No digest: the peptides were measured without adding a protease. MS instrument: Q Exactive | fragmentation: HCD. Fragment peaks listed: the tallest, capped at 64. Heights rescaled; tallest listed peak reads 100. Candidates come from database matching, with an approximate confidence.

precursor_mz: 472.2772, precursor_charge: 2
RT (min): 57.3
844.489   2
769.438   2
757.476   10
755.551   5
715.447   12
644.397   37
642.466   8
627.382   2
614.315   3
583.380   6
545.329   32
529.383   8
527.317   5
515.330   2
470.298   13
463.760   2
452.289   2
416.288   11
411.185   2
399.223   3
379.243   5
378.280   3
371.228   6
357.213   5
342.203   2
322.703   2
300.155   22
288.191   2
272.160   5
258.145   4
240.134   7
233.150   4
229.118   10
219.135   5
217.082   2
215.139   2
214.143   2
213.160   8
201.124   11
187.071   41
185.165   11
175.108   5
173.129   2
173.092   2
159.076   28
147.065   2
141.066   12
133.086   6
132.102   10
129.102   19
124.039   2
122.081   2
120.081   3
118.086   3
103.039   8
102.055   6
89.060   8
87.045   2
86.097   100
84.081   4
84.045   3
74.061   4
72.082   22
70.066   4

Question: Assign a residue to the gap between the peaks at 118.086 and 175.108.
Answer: Between the peaks lies a gap of 57.022, matching glycine (G), for which the residue mass is 57.021.

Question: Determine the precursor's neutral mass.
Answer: Taking the proton mass 1.00728 off the m/z and then multiplying by 2 gives 942.540 Da.

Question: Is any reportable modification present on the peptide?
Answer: No, none.

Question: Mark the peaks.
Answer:
  118.086 y1 +V
  175.108 y2 +G
  288.191 y3 +I
  416.288 y4 +K
  545.329 y5 +E
  644.397 y6 +V
  322.703 y6^2+
  757.476 y7 +I
  379.243 y7^2+
  187.071 b2 +GE
  300.155 b3 +I
  399.223 b4 +V
  769.438 b7 +EKI
  527.317 y5-H2O
  159.076 a2
  272.160 a3
  371.228 a4
  463.760 prec-NH3^2+
  185.165 internal IV-CO
  201.124 internal VE-CO
  213.160 internal IV
  229.118 internal VE
  240.134 internal EK-H2O
  258.145 internal EK
  342.203 internal EIV
  357.213 internal VEK
  470.298 internal IVEK
  72.082 Imm-V
  84.045 Imm-E-H2O
  84.081 Imm-K-NH3
  86.097 Imm-L/I
  102.055 Imm-E

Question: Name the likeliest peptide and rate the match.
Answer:
* GEIVEKIGV 99%